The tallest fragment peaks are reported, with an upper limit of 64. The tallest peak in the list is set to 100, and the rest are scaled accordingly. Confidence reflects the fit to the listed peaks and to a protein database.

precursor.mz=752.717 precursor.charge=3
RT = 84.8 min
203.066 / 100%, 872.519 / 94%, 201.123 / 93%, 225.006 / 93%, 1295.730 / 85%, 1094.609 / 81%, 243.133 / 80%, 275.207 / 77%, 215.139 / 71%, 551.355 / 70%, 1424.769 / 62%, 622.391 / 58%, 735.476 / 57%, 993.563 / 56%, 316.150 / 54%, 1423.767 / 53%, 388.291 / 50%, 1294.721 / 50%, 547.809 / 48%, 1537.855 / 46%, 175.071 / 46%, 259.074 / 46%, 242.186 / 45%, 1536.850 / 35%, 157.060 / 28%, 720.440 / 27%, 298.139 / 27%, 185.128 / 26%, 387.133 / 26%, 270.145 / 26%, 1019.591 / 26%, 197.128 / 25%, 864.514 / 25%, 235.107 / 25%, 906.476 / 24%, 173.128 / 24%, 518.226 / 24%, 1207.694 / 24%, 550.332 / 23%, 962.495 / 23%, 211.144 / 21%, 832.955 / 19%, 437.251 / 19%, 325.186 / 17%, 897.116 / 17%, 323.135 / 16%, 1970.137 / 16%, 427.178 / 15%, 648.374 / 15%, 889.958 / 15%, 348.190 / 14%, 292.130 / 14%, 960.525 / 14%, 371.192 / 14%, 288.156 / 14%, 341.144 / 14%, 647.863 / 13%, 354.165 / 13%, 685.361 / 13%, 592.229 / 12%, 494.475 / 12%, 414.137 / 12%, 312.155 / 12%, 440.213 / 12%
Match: SDLEM[Oxidation]QIESLTEELAYLKK (0.99)
Mods: oxidation on M5; Elemental formula: C98H162N22O36S; Explained intensity: 68%; Backbone bonds with an ion: 16 of 18; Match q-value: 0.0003; Protein match: Keratin 24 (KRT24, F1MFW9); Protein's organism: Bos taurus; Precursor neutral mass: 2255.129 Da
Explained peaks: internal-SL-CO 173.128, a2 175.071, internal-LA 185.128, internal-LT-H2O 197.128, internal-SL 201.123, b2 203.066, internal-LT 215.139, internal-AY 235.107, internal-LK 242.186, internal-LE 243.133, y2 275.207, a3 288.156, b3-H2O 298.139, b3 316.150, internal-LAY 348.190, internal-QIE 371.192, y3 388.291, b4-H2O 427.178, internal-LEM[Oxidation]Q 518.226, y9 2+ 547.809, y4 551.355, b5 592.229, y5 622.391, y11 2+ 647.863, y17 3+ 685.361, y6 735.476, y14 2+ 832.955, y7 864.514, y15 2+ 906.476, y8 993.563, y9 1094.609, y10 1207.694, y11 1294.721, y12 1423.767, y12 iso1 1424.769, y13 1536.850, y13 iso1 1537.855

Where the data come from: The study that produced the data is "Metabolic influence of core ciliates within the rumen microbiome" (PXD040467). Source species: Bos taurus. Genome-centric metaproteomics of rumen fluid from lactating dairy cows and goats fed a control hay/concentrate diet or a diet supplemented with corn oil and wheat starch, which lowers methane emission. The study asks what metabolic niches rumen ciliate protozoa occupy relative to bacteria and how diet shifts them; an independent bull feeding dataset was used for validation. Experimental condition: material: rumen fluid; extract: SDS lysate, in-gel tryptic digest. Protease for the digest: trypsin. The instrument used was Q Exactive HF.